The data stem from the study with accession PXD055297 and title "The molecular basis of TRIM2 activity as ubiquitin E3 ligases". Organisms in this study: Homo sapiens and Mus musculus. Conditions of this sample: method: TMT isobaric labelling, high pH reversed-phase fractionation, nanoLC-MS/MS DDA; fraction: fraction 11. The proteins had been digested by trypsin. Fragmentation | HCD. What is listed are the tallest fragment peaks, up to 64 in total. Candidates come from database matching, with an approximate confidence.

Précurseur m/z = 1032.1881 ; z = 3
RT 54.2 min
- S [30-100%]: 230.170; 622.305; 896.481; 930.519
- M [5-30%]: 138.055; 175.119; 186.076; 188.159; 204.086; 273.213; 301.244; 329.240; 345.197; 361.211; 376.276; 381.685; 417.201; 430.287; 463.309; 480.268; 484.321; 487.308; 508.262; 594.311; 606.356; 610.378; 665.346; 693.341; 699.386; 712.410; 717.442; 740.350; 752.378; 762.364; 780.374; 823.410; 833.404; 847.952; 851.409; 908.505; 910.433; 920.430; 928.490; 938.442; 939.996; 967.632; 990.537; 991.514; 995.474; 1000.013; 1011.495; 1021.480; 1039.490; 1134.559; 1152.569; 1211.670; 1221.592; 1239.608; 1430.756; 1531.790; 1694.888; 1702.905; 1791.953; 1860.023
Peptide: (tmt)-DYNASASTISPPSSM(ox)EEDK(tmt)FSK(tmt)
Confidence in the match: 99%
Calculated mass: 3093.5421 Da | Precursor mass error: +0.1 ppm | Matched intensity: 55% | Protein: Microtubule-associated protein 1B (Map1b, P14873) | Residues: 1195-1216 | Protein's organism: Mus musculus
Fragment matches: 230.170 whole tag; 345.197 b1; 376.276 y1; 463.309 y2; 480.268 a2; 484.321 y4++; 508.262 b2; 594.311 a3; 606.356 y6++; 610.378 y3; 622.305 b3; 665.346 a4; 693.341 b4; 752.378 a5; 762.364 b5-H2O; 780.374 b5; 823.410 a6; 833.404 b6-H2O; 851.409 b6; 920.430 b7-H2O; 938.442 b7; 967.632 y4; 1011.495 a8; 1021.480 b8-H2O; 1039.490 b8; 1134.559 b9-H2O; 1152.569 b9; 1221.592 b10-H2O; 1239.608 b10; 1791.953 y12-CH4SO